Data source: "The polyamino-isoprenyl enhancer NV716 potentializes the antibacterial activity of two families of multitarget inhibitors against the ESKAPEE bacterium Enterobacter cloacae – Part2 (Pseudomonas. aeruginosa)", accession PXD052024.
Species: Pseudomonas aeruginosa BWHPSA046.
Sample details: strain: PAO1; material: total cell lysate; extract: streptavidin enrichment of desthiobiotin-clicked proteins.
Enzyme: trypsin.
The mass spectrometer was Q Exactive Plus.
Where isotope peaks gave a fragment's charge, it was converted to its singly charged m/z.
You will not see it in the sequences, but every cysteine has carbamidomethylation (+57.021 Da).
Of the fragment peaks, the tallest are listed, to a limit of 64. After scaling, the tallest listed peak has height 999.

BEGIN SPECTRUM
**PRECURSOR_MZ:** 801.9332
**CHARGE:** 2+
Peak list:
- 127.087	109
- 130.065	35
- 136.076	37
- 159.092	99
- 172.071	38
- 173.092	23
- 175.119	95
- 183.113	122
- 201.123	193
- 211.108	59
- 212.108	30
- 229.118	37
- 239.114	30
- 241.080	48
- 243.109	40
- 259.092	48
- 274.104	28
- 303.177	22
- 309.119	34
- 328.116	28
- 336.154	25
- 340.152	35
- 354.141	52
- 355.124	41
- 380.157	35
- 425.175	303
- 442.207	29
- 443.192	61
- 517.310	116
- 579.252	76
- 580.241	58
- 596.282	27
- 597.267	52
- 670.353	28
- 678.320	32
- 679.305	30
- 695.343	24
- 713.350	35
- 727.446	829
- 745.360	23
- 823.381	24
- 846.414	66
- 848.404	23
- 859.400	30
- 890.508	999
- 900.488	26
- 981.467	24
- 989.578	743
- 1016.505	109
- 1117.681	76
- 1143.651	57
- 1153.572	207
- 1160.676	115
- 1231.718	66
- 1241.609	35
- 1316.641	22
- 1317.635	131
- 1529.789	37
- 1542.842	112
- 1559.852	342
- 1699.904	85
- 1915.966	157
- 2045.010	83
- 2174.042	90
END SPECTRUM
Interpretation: EAGNAK(carb)VYPIGALTR
Assignment confidence: 0.90
Modified residues: carbamylation on K6 | Chemical formula: C70H115N21O22 | Matched intensity: 56% | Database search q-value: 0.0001 | Organism: Pseudomonas aeruginosa | Precursor neutral mass: 1601.852 Da
Marked peaks:
y1+: 175.119
y5+: 517.310
y7+: 727.446
y8+: 890.508
y9+: 989.578
y10+: 1160.676
y11+: 1231.718
b5+: 443.192
y10-NH3+: 1143.651
b4-H2O+: 354.141
b4-NH3+: 355.124
b5-H2O+: 425.175
b6-H2O+: 596.282
b6-NH3+: 597.267
b7-H2O+: 695.343
b8-NH3+: 859.400
a2+: 173.092
int(GN): 172.071
int(AGN): 243.109
immonium Y: 136.076